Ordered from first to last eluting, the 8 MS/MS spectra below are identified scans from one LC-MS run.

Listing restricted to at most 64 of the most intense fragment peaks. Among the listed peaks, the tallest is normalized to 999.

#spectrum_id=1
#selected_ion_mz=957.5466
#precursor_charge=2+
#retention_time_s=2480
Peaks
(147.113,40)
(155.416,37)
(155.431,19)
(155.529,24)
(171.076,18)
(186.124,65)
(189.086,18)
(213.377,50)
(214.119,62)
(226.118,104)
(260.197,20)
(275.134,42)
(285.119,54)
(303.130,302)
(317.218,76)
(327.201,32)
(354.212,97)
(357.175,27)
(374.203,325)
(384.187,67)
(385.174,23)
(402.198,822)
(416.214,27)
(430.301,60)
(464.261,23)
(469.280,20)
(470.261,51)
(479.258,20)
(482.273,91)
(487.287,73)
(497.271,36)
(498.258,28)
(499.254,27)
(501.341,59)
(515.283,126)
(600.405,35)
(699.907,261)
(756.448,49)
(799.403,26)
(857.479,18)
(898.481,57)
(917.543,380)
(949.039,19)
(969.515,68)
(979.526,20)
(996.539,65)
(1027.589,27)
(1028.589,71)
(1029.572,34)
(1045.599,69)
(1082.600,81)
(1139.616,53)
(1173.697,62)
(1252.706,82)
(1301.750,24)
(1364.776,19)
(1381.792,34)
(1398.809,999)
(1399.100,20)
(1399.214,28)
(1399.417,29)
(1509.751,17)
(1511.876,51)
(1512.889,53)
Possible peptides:
1. STNVIPQKQPGYVALGIK via the M+1 peak (99%)
Mods: none
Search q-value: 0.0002
Peak identities: y1 at 147.113 | b2-18 at 171.076 | NV-28 internal at 186.124 | b2 at 189.086 | NV internal at 214.119 | PQ internal at 226.118 | y2 at 260.197 | a3 at 275.134 | b3-18 at 285.119 | b3 at 303.130 | y3 at 317.218 | NVI internal at 327.201 | PQK internal at 354.212 | a4 at 374.203 | b4-18 at 384.187 | b4-17 at 385.174 | b4 at 402.198 | y4 at 430.301 | PQKQ internal at 482.273 | a5 at 487.287 | b5-18 at 497.271 | b5-17 at 498.258 | y5 at 501.341 | b5 at 515.283 | y6 at 600.405 | y13^2+ at 699.907 | y14^2+ at 756.448 | y9 at 917.543 | b9-17 at 979.526 | b9 at 996.539 | y10 at 1045.599 | y11 at 1173.697 | y12 at 1301.750 | y13-17 at 1381.792 | y13 at 1398.809

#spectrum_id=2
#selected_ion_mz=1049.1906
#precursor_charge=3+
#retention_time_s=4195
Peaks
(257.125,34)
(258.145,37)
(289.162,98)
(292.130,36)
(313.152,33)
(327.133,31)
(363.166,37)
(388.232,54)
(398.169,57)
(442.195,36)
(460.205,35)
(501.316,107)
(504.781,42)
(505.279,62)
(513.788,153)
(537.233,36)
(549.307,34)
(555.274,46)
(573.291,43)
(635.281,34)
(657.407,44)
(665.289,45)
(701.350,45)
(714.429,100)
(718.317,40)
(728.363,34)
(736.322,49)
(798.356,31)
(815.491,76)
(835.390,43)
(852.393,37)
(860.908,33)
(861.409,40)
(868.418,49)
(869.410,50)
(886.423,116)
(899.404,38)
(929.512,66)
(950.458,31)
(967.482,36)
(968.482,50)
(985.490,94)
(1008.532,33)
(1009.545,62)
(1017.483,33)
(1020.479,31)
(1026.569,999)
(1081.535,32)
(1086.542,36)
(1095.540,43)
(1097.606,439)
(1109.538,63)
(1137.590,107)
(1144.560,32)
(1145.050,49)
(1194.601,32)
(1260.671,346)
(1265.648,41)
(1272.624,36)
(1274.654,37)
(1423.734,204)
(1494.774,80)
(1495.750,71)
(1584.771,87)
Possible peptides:
1. SAVSDLQNAVTGSYQQAYYAPNTGGVLVNR via the M+2 peak (98%)
Mods: none
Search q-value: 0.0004
Peak identities: QQ internal at 257.125 | b3 at 258.145 | y2 at 289.162 | YQ internal at 292.130 | PNT internal at 313.152 | YY internal at 327.133 | QAY internal at 363.166 | y3 at 388.232 | AYY internal at 398.169 | b5-18 at 442.195 | b5 at 460.205 | y4 at 501.316 | y10-18^2+ at 504.781 | y10-17^2+ at 505.279 | y10^2+ at 513.788 | y11^2+ at 549.307 | b6-18 at 555.274 | b6 at 573.291 | y6 at 657.407 | b7 at 701.350 | y7 at 714.429 | b8-17 at 798.356 | b9-18 at 868.418 | b9-17 at 869.410 | b9 at 886.423 | y9 at 929.512 | b10-18 at 967.482 | b10-18 iso1 at 968.482 | b10 at 985.490 | y10-17 at 1009.545 | y10 at 1026.569 | b11 at 1086.542 | y11 at 1097.606 | y12 at 1260.671 | y13 at 1423.734 | y14 at 1494.774

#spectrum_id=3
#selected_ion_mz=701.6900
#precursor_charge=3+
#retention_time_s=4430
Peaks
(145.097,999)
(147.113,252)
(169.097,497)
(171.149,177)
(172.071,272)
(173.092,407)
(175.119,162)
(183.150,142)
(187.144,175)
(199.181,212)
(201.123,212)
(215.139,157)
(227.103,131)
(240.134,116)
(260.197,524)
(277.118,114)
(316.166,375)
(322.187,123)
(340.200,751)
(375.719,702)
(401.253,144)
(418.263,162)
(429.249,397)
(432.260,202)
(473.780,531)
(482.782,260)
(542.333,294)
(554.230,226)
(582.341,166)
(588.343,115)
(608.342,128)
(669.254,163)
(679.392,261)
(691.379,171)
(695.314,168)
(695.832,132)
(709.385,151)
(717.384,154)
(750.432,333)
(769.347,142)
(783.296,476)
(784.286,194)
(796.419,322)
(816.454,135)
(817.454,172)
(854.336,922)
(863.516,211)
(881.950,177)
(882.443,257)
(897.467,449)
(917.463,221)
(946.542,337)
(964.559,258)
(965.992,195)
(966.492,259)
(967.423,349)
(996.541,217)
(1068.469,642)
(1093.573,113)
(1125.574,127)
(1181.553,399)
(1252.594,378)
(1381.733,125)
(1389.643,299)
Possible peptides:
1. GNITEDLSFEVTSTNSFLK via the M+1 peak (90%)
Mods: none
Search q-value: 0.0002
Peak identities: y1 at 147.113 | b2 at 172.071 | y2 at 260.197 | y5 at 608.342 | y6-18 at 691.379 | y6 at 709.385 | y7 at 796.419 | y8 at 897.467 | y17^2+ at 965.992 | y17^2+ iso1 at 966.492 | y9 at 996.541 | y10 at 1125.574

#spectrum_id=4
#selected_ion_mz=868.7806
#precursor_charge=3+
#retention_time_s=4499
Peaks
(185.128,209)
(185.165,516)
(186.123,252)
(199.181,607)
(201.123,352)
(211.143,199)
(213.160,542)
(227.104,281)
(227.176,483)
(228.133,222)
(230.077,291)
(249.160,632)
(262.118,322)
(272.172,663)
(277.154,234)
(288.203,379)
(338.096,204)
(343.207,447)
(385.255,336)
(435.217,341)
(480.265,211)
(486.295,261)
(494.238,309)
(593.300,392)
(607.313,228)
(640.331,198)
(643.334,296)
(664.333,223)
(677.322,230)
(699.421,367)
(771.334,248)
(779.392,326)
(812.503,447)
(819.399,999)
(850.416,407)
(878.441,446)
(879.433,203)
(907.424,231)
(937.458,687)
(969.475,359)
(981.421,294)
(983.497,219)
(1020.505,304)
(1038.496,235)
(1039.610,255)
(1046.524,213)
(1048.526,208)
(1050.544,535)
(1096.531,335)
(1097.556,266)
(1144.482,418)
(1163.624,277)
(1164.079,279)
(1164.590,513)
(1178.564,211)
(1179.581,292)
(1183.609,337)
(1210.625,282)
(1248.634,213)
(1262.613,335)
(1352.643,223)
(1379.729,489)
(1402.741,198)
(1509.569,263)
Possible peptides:
1. YIGASVTDDNKYLIISASVSTSGNK via the M+1 peak (85%)
Mods: none
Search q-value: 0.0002
Peak identities: a2 at 249.160 | b2 at 277.154 | y6 at 593.300 | y8 at 779.392 | y9 at 850.416 | y10 at 937.458 | y11 at 1050.544 | y12 at 1163.624 | y23^2+ at 1164.079 | y23^2+ iso1 at 1164.590

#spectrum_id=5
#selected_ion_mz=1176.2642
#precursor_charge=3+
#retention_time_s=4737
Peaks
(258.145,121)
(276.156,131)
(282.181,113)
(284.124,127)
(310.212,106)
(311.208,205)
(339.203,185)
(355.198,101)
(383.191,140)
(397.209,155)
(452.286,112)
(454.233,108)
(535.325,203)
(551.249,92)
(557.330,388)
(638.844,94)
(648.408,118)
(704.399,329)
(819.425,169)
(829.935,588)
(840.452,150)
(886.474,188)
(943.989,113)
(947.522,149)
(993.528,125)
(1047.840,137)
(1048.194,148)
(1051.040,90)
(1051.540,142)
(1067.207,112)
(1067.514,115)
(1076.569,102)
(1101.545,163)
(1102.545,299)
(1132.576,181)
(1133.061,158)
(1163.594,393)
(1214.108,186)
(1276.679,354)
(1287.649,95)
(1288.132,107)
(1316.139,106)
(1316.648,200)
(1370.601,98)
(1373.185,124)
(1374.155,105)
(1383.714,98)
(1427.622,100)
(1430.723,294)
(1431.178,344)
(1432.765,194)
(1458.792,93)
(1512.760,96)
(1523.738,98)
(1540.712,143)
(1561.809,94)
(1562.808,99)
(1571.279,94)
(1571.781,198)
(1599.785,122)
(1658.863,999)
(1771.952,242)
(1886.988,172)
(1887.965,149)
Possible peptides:
1. LTIGPAIDNGFYYDVDLPEGVISEKDFPAIEK via the M+1 peak (95%)
Mods: none
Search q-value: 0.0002
Peak identities: y2-18 at 258.145 | y2 at 276.156 | PAI internal at 282.181 | PEG internal at 284.124 | b3-18 at 310.212 | IGPA internal at 339.203 | PEGV internal at 383.191 | PAID internal at 397.209 | b6-18 at 535.325 | y5 at 557.330 | y11^2+ at 638.844 | b7-18 at 648.408 | y6 at 704.399 | y7 at 819.425 | y15^2+ at 829.935 | y16^2+ at 886.474 | y17^2+ at 943.989 | y8 at 947.522 | y18^2+ at 993.528 | y19^2+ at 1051.040 | y19^2+ iso1 at 1051.540 | y9 at 1076.569 | y20^2+ at 1132.576 | y10 at 1163.594 | y21^2+ at 1214.108 | y11 at 1276.679 | y22^2+ at 1287.649 | y23^2+ at 1316.139 | y23^2+ iso1 at 1316.648 | y24^2+ at 1373.185 | y13 at 1432.765 | y14 at 1561.809 | y14 iso1 at 1562.808 | y28^2+ at 1571.279 | y28^2+ iso1 at 1571.781 | y29^2+ at 1599.785 | y15 at 1658.863 | y16 at 1771.952 | y17 at 1886.988

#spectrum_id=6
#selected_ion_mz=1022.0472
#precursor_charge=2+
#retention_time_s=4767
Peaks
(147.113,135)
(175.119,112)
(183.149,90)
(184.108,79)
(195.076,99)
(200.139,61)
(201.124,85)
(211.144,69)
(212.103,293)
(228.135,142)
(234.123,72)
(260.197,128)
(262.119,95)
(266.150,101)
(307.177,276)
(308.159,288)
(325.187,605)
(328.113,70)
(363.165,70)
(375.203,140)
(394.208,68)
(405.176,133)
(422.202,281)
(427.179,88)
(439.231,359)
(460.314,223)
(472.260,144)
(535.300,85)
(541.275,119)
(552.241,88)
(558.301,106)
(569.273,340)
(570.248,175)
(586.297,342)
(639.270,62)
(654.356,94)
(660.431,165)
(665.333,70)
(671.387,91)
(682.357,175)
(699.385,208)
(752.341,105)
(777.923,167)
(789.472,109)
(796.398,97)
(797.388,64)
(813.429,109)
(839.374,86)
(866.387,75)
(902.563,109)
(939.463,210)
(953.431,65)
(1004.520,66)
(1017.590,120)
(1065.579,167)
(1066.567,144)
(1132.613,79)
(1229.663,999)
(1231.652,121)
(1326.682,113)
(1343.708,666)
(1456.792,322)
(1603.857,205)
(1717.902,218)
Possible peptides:
1. NPLNFINPN[Deamidated]DIESISILK via the M+1 peak (90%)
Mods: deamidation on N9
Peak identities: y1 at 147.113 | PL-28 internal at 183.149 | a2 at 184.108 | b2-17 at 195.076 | LN-28 internal at 200.139 | SI internal at 201.124 | PL internal at 211.144 | b2 at 212.103 | LN internal at 228.135 | NF-28 internal at 234.123 | y2 at 260.197 | NF internal at 262.119 | b3-18 at 307.177 | b3-17 at 308.159 | b3 at 325.187 | PN[Deamidated]D internal at 328.113 | LNF internal at 375.203 | b4-17 at 422.202 | b4 at 439.231 | y4 at 460.314 | PLNF internal at 472.260 | y10-17^2+ at 558.301 | b5-17 at 569.273 | b5 at 586.297 | y6 at 660.431 | a6 at 671.387 | b6-17 at 682.357 | b6 at 699.385 | y7 at 789.472 | b7-17 at 796.398 | b7 at 813.429 | y8 at 902.563 | y9 at 1017.590 | y10 at 1132.613 | y11 at 1229.663 | y12-17 at 1326.682 | y12 at 1343.708 | y13 at 1456.792 | y14 at 1603.857 | y15 at 1717.902

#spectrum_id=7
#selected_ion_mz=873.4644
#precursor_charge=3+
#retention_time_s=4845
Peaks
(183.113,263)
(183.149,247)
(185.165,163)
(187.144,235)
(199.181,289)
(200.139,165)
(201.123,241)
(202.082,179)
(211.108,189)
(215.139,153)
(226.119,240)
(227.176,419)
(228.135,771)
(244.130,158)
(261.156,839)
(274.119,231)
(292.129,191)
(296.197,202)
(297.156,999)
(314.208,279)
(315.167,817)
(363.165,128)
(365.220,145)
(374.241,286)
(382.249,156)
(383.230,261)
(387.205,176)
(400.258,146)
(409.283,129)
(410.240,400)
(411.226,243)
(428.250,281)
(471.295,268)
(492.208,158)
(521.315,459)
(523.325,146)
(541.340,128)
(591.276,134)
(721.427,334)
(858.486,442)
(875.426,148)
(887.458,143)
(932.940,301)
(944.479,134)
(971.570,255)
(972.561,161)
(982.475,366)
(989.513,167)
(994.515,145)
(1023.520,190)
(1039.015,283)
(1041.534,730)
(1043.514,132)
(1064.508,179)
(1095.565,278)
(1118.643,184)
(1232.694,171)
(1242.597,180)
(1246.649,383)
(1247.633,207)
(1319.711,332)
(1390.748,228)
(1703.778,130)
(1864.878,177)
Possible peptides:
1. LNSILLVDDDEASNFLHSIFINK via the M+1 peak (90%)
Mods: none
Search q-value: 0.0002
Peak identities: SI-18 internal at 183.113 | IL-28 internal at 199.181 | a2 at 200.139 | SI internal at 201.123 | NS internal at 202.082 | b2-17 at 211.108 | IL internal at 227.176 | b2 at 228.135 | y2-17 at 244.130 | y2 at 261.156 | SIL-18 internal at 296.197 | b3-18 at 297.156 | SIL internal at 314.208 | b3 at 315.167 | y3 at 374.241 | a4 at 400.258 | b4-18 at 410.240 | b4-17 at 411.226 | b4 at 428.250 | y4 at 521.315 | b5-18 at 523.325 | b5 at 541.340 | y6 at 721.427 | y7 at 858.486 | y15^2+ at 875.426 | y16^2+ at 932.940 | y8 at 971.570 | y17^2+ at 982.475 | y18^2+ at 1039.015 | y19^2+ at 1095.565 | y9 at 1118.643 | y10 at 1232.694 | y11 at 1319.711 | y12 at 1390.748 | y16 at 1864.878

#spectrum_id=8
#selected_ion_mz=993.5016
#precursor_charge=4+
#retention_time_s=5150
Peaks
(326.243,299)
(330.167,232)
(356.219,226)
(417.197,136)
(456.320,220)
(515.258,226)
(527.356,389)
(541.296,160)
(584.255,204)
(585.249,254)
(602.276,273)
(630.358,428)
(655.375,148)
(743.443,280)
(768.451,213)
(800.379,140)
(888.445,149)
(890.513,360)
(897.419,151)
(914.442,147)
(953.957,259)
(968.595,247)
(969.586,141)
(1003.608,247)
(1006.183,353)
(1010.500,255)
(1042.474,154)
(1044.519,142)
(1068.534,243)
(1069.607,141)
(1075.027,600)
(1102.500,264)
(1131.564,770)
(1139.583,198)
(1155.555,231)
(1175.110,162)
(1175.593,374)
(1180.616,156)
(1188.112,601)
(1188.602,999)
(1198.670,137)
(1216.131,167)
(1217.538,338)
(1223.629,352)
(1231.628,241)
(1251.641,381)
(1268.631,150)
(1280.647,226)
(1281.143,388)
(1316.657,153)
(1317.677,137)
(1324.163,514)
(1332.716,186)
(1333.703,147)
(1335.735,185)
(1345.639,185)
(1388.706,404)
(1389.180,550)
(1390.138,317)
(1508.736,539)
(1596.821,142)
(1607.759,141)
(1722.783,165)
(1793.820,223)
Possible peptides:
1. AGVELAFEAMTESGIIAESAYYESLHETPLIANTIAR via the M+3 peak (90%)
Mods: none
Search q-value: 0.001
Peak identities: b6 at 541.296 | b9 at 888.445 | y9 at 968.595 | y20^2+ at 1139.583 | y21^2+ at 1175.110 | y11 at 1198.670 | y22^2+ at 1231.628 | y35^3+ at 1280.647 | y12 at 1335.735

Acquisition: Sample source (organism): Maribacter sp. MAR_2009_72. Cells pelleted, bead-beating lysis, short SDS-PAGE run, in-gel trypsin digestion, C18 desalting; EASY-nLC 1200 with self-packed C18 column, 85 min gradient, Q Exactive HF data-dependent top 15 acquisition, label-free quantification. Cleavage enzyme: trypsin. MS instrument: Q Exactive HF | fragmentation: HCD.